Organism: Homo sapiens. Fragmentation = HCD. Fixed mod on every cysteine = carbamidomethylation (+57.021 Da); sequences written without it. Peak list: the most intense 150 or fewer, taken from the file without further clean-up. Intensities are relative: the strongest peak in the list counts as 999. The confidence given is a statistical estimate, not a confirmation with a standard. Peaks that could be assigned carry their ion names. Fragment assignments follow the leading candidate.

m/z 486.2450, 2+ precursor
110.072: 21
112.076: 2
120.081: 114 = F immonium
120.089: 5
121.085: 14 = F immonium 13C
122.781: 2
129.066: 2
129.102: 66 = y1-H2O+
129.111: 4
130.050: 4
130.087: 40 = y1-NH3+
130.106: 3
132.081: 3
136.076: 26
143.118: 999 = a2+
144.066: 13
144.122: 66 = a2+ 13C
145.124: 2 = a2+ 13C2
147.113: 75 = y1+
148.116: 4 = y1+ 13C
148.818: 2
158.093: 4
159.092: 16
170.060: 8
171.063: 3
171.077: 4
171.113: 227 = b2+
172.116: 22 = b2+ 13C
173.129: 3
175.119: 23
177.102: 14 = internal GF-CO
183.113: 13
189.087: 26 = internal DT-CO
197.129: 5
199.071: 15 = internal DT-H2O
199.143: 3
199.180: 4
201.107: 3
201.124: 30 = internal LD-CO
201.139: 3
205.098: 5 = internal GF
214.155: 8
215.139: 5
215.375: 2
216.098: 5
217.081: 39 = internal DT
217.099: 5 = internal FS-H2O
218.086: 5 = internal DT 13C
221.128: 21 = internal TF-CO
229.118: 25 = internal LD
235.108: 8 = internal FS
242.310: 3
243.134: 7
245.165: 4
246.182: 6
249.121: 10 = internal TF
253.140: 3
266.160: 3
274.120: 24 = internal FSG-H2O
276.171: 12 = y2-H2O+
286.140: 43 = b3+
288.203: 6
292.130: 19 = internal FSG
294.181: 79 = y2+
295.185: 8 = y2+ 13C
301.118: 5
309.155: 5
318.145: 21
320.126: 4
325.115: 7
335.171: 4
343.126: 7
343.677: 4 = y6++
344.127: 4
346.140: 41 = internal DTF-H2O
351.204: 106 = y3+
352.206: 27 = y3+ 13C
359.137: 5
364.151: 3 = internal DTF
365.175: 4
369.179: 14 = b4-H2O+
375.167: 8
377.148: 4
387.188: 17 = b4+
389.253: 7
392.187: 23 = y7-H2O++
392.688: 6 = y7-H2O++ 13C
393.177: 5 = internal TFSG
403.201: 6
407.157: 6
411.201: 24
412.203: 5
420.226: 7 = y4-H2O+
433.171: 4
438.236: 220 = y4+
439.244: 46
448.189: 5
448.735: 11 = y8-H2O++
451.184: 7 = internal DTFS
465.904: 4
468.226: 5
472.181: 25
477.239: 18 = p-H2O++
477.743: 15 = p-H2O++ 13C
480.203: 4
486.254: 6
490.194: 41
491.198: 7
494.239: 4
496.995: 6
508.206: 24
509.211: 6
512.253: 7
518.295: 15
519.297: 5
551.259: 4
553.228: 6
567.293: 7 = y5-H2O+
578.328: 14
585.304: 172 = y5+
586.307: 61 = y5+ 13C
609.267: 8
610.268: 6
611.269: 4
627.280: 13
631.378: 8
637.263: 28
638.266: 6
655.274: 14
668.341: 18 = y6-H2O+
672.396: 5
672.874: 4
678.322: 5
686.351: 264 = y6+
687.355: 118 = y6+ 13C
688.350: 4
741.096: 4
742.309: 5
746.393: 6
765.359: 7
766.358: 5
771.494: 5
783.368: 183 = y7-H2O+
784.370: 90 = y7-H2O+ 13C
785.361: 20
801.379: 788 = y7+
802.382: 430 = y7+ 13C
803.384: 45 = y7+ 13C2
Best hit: GLDTFSGFK - very high, 99%
Modifications: none | Formula: C45H66N10O14 | Precursor mass error: -0.6 ppm | Share of listed intensity explained: 86% | Protein match: Serine/threonine-protein kinase STK11 (STK11, Q15831) | Protein positions: 227-235 | Stretches of unproven order: G1-L2